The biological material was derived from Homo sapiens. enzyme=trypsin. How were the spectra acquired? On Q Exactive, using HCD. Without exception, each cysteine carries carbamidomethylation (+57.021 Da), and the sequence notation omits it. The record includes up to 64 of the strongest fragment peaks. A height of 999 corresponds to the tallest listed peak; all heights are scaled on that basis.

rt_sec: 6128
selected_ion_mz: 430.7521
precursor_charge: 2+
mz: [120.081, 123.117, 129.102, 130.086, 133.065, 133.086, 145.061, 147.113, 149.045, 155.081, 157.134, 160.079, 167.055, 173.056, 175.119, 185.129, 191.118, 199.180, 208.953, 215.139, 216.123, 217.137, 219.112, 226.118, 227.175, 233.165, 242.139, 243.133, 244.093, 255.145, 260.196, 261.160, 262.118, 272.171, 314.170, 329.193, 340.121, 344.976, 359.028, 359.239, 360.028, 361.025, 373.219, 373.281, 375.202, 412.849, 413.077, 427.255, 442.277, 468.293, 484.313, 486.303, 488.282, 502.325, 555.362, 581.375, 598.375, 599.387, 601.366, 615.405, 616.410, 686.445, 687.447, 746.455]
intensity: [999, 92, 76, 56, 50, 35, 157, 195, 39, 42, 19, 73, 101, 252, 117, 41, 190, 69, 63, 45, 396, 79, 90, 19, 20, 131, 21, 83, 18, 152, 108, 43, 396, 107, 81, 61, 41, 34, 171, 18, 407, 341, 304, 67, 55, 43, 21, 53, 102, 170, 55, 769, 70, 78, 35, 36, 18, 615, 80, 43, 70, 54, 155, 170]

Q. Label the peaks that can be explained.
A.
y(1) 175.119
y(2) 272.171
y(3) 373.219
y(4) 486.303
y(5) 599.387
y(6) 746.455
b(2) 262.118
b(3) 375.202
b(4) 488.282
y(2)-NH3 255.145
y(4)-H2O 468.293
y(5)-H2O 581.375
internal LL-CO 199.180
internal LT 215.139
internal LL 227.175
internal FL-CO 233.165
internal FL 261.160
F immonium 120.081

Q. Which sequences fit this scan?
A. [Carbamyl]-AFLLTPR [very likely]

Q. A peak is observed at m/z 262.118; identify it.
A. The peak at m/z 262.118 is assigned to b(2), which represents the first 2 residues (AF), charge 1+.

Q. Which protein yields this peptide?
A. Apolipoprotein M (APOM, O95445), residues 172 to 178.

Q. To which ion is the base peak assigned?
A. That's F immonium at m/z 120.081, in other words the immonium ion of phenylalanine.

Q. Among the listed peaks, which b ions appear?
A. b2, b3 and b4.